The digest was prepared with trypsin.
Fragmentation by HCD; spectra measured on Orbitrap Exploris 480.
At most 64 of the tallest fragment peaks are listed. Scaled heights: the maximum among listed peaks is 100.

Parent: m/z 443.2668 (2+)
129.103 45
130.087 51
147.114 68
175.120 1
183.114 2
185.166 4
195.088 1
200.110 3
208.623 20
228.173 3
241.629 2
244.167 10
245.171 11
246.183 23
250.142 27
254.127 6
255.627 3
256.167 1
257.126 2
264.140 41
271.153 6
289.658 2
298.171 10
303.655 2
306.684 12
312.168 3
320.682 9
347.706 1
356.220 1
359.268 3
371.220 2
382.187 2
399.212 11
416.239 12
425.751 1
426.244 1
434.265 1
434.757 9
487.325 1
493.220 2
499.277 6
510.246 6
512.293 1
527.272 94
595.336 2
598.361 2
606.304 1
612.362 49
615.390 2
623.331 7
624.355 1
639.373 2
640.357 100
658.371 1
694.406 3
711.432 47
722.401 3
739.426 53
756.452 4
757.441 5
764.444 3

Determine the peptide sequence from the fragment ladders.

Precursor: m/z 443.2668; charge: 2+; neutral mass: 884.519 Da.

y series, C-terminal end first, starting from the mass of water plus a proton (19.018):
y1 147.114: +128.096 = K
y2 246.183: +99.069 = V
y3 359.268: +113.085 = L/I
y4 487.325: +128.057 = Q
y5 615.390: +128.065 = Q
Final y -> MH+: 270.14 = a gap, perhaps N + R

b ions read from the N-terminal end; the starting point is a proton (1.007):
b2 271.153: +270.146 = a gap, perhaps N + R
b3 399.212: +128.059 = Q
b4 527.272: +128.060 = Q
b5 640.357: +113.085 = L/I
b6 739.426: +99.069 = V
Last b ion to MH+ minus water: 128.09 = K

Result: [gap 270.146]QQLVK, incomplete where a mass is shown. L is written for L/I.

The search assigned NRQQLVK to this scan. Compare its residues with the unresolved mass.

270.146 = NR (calculated 270.144)
Calculated mass 884.519 Da; observed 884.519 Da.

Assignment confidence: confident, 98%
Assignments:
y1-18	129.103
y1-17	130.087
y1	147.114
y2-18	228.173
y4^2	244.167
y2	246.183
b2-17	254.127
b4-17^2	255.627
QQ internal	257.126
b4^2	264.140
b2	271.153
b5-17^2	312.168
b5^2	320.682
y3	359.268
a3	371.220
b3-17	382.187
b3	399.212
precursor-18^2	434.265
precursor-17^2	434.757
y4	487.325
a4	499.277
b4-17	510.246
b4	527.272
y5-17	598.361
a5	612.362
y5	615.390
b5-17	623.331
b5	640.357
a6	711.432
b6-17	722.401
b6	739.426